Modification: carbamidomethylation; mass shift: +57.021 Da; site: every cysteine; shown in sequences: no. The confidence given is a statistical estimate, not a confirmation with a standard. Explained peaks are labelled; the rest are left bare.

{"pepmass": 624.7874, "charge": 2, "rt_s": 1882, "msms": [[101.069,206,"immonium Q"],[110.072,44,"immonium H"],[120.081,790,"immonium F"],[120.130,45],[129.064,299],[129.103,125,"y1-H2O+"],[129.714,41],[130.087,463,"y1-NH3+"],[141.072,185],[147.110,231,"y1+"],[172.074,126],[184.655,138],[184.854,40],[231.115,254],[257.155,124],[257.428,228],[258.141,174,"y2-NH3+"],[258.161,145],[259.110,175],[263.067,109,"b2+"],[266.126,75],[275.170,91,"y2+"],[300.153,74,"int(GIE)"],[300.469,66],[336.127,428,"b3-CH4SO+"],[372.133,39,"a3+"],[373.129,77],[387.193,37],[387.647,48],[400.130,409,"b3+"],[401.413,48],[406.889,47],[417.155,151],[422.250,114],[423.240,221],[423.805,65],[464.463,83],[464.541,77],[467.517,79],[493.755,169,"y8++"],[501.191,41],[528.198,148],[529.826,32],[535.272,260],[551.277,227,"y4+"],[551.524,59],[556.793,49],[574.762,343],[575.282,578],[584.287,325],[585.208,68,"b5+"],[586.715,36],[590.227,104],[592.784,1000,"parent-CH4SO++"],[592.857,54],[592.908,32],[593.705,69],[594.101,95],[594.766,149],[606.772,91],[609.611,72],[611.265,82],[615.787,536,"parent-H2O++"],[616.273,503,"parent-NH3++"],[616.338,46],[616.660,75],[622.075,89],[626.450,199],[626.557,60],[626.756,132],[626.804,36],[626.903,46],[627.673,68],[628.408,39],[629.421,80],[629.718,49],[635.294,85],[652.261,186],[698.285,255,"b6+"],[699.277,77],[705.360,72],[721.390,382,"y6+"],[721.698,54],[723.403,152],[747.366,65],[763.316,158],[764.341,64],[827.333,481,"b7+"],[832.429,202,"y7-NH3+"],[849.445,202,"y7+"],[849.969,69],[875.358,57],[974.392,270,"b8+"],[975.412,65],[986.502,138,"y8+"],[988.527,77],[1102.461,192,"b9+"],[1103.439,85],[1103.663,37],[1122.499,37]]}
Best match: S[Formyl]M[Oxidation]HQGIEFQK
Estimated confidence: uncertain
Next best: [Formyl]-SM[Oxidation]HQGIEFQK (outside chance)
The site of the modification is ambiguous.
Protein match: PHA granule-associated protein PhaP (phaP, I3R9Z2); Residues: 25-34; Species: Haloferax mediterranei

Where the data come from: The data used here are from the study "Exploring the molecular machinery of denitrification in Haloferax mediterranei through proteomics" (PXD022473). Species: Haloferax mediterranei ATCC 33500. Conditions of this sample: strain: R-4 (ATCC 33500); material: membrane fraction (detergent micelles); genotype: wild type; treatment: anaerobic with 50 mM nitrate (denitrifying); time: 6 days anaerobic incubation; medium: 20% salt water with 0.5% yeast extract; extract: Triton X-100 solubilised membrane proteins; method: reversed-phase peptide LC, positive ESI QTOF, Auto MS/MS. Peptides were generated by digestion with trypsin. Acquired with CID fragmentation.